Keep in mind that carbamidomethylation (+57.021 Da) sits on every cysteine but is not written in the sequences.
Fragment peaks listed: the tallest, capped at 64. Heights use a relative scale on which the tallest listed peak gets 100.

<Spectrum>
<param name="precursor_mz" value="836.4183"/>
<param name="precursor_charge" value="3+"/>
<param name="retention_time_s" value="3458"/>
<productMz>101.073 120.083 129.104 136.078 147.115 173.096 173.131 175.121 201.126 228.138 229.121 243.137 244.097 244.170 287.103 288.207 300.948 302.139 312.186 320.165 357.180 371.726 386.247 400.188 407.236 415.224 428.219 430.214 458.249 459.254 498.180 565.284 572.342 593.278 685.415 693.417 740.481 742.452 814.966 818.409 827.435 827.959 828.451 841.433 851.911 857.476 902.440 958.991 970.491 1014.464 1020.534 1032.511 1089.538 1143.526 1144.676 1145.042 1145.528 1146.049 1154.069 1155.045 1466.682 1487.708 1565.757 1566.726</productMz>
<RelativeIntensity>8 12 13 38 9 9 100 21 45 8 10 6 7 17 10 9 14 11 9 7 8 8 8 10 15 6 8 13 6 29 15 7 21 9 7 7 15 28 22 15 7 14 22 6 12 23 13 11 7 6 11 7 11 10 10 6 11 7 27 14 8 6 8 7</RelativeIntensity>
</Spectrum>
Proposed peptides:
- TVENFLTHVEN(-17.03)GYYDGLIFHR - 0.70
Fragment ions:
- 173.131: a2
- 201.126: b2
- 136.078: Imm-Y
- 459.254: y3
- 742.452: y6
- 1154.069: y19^2+
- 857.476: y7
- 175.121: y1
- 572.342: y4
- 902.440: y15^2+
- 120.083: Imm-F
- 851.911: y14^2+
- 1089.538: y18^2+
- 1145.528: y19-17^2+
- 1020.534: y8
- 958.991: y16^2+
- 229.121: VE internal
- 312.186: y2
- 371.726: y6^2+
- 1466.682: y12
- 1565.757: y13
- 685.415: y5
- 1032.511: y17^2+
- 244.097: EN internal
- 1487.708: b13
- 1145.042: y19-18^2+

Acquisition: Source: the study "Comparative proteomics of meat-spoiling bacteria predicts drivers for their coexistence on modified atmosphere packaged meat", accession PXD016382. The sample: material: bacterial cells; medium: meat simulation medium; time: exponential growth phase. Proteolysis: trypsin. Acquisition details: instrument Q Exactive HF-X, fragmentation HCD.